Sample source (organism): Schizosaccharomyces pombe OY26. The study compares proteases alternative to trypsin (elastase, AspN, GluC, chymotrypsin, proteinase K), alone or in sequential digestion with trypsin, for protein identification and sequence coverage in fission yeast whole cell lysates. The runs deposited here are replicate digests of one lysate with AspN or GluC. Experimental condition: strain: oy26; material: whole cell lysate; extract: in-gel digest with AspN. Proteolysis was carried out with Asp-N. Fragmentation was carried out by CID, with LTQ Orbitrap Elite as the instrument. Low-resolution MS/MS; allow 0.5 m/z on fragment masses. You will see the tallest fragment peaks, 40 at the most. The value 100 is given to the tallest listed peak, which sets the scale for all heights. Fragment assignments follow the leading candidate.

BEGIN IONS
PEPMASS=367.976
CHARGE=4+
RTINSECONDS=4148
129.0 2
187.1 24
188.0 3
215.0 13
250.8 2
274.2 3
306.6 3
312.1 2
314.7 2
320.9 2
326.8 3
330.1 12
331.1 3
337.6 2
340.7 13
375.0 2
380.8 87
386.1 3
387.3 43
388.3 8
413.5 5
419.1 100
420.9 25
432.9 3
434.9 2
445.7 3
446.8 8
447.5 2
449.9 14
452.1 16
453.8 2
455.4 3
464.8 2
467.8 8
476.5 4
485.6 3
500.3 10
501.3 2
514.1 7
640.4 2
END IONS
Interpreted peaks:
m/z 274.2: y2 +RV
m/z 387.3: y3 +I
m/z 500.3: y4 +L
m/z 449.9: y8²⁺
m/z 380.8: y10³⁺ +LK
m/z 419.1: y11³⁺ +D
m/z 452.1: y12³⁺ +V
m/z 215.0: b2 +DV
m/z 330.1: b3 +D
m/z 314.7: b6²⁺ +LKG
m/z 312.1: b3-H2O
m/z 187.1: a2
m/z 388.3: y3 iso1
m/z 501.3: y4 iso1
Candidate: DVDLKGKNVLIRV
Probability: 99%
PTMs: none
Calculated monoisotopic mass: 1467.8773 Da
Backbone bonds with an ion: 8 of 12
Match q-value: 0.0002
Species: Schizosaccharomyces pombe
Neutral mass: 1467.875 Da
Order not fixed by the main ion series: L4-K5, K7-V9, R12-V13